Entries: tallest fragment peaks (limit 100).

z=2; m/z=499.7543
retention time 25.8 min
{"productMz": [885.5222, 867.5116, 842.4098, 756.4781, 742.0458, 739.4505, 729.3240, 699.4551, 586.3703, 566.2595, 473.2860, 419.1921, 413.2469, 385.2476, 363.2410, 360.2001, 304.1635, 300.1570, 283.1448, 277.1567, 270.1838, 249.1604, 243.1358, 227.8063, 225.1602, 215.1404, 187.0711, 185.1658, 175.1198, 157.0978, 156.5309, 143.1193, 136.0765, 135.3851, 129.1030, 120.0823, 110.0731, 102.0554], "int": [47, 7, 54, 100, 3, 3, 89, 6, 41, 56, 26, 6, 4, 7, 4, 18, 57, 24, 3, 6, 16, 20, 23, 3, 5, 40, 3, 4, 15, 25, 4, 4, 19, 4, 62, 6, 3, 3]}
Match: GVLYFDER
Match probability: 0.99
Mods: none
Elemental formula: C46H67N11O14
Calculated monoisotopic mass: 997.4869 Da
Backbone bonds with an ion: 6 of 7
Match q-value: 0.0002
Neutral mass: 997.494 Da
Fragment matches:
y5: 729.32
a2: 129.10
y2: 304.16
y4: 566.26
y6: 842.41
b2: 157.10
int LY-CO: 249.16
Y immonium: 136.08
b3: 270.18
y1: 175.12
int LY: 277.16
y3: 419.19
F immonium: 120.08
E immonium: 102.06
Looks chimeric with: IEGLLLGQR (2+, m/z 499.81): b2 243.14, b3 300.16, y3 360.20, y4 473.29, y5 586.37, y6 699.46, y7 756.48, y8 885.52

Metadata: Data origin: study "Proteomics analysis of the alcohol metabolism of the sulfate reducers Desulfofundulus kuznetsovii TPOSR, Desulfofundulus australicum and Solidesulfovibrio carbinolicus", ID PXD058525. Experimental condition: material: cells; genotype: wild type; treatment: electron donor: ethanol; dose: 20 mM; medium: sulfate basal medium with cobalt and vitamin B12; time: mid-exponential phase. Peptides were produced with trypsin as the protease. Run on Orbitrap Exploris 480, fragmented with HCD.